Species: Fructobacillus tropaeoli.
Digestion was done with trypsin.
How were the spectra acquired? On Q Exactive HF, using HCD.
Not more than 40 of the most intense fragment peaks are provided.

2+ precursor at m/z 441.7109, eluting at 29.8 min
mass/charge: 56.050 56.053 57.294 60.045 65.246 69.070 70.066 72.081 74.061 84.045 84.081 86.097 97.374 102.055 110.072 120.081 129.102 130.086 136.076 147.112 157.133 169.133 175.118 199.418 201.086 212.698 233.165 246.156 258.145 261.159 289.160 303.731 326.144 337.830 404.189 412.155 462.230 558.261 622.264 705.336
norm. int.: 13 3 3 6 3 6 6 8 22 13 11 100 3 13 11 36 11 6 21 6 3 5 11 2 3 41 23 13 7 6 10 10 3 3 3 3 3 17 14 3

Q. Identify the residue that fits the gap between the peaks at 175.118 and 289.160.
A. The gap comes to 114.042. The residue that fits is asparagine (N), residue mass 114.043.

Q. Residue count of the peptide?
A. 7 residues.

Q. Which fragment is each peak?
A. imm. L/I (86.097) | imm. F (120.081) | y(1) (175.118) | a(2) (233.165) | b(2) (261.159) | y(2) (289.160) | y(3) (404.189) | y(5)-CH4SO (558.261) | y(5) (622.264)

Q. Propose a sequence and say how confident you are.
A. IFAM(ox)DNR
Estimated probability: 98%

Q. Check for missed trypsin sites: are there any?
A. None present.

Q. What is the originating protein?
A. HD superfamily (YhaM) (R53137_KAKDMLNK_00578, A0ABN9YP78), residues 301 to 307; it is shared, with other genes numbering 1.